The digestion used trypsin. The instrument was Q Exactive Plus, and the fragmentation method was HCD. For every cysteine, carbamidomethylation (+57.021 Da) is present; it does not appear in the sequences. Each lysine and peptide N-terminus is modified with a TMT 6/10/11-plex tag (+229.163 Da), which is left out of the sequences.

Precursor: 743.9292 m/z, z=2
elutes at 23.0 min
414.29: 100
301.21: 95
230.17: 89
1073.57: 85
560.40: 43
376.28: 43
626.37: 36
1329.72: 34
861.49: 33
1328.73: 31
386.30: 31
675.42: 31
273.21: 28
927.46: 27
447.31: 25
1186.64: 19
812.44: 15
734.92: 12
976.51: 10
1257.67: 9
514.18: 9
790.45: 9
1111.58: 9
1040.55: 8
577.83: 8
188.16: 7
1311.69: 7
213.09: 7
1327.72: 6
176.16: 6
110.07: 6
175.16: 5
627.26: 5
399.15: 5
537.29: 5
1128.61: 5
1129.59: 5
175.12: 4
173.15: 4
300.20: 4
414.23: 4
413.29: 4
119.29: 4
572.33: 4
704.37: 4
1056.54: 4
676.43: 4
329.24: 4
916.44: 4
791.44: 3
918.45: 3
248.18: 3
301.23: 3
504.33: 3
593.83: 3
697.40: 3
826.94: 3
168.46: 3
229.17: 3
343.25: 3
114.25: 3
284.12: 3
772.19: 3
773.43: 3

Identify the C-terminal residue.
Lysine, K.

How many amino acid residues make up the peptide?
10 residues long.

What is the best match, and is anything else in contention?
ALPDADDLAK
Confidence in the match: high
Runners-up: none close

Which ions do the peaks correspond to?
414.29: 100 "b2"
301.21: 95 "b1"
230.17: 89 "intact tag"
1073.57: 85 "y8"
560.40: 43 "y3"
376.28: 43 "y1"
626.37: 36 "b4"
1329.72: 34 "?"
861.49: 33 "y6"
1328.73: 31 "?"
386.30: 31 "a2"
675.42: 31 "y4"
273.21: 28 "a1"
927.46: 27 "b7"
447.31: 25 "y2"
1186.64: 19 "y9"
812.44: 15 "b6"
734.92: 12 "precursor-H2O^2"
976.51: 10 "y7"
1257.67: 9 "?"
514.18: 9 "?"
790.45: 9 "y5"
1111.58: 9 "b9"
1040.55: 8 "b8"
577.83: 8 "?"
188.16: 7 "?"
1311.69: 7 "?"
213.09: 7 "internal PD"
1327.72: 6 "?"
176.16: 6 "?"
110.07: 6 "?"
175.16: 5 "?"
627.26: 5 "internal PDADDL"
399.15: 5 "internal PDAD"
537.29: 5 "y8^2"
1128.61: 5 "?"
1129.59: 5 "?"
175.12: 4 "?"
173.15: 4 "?"
300.20: 4 "?"
414.23: 4 "?"
413.29: 4 "?"
119.29: 4 "?"
572.33: 4 "?"
704.37: 4 "?"
1056.54: 4 "y8-NH3"
676.43: 4 "?"
329.24: 4 "?"
916.44: 4 "?"
791.44: 3 "?"
918.45: 3 "?"
248.18: 3 "?"
301.23: 3 "?"
504.33: 3 "?"
593.83: 3 "y9^2"
697.40: 3 "b5"
826.94: 3 "?"
168.46: 3 "?"
229.17: 3 "?"
343.25: 3 "?"
114.25: 3 "?"
284.12: 3 "internal PDA"
772.19: 3 "?"
773.43: 3 "y5-NH3"

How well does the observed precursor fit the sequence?
Expected m/z 743.9295; deviation -0.4 ppm.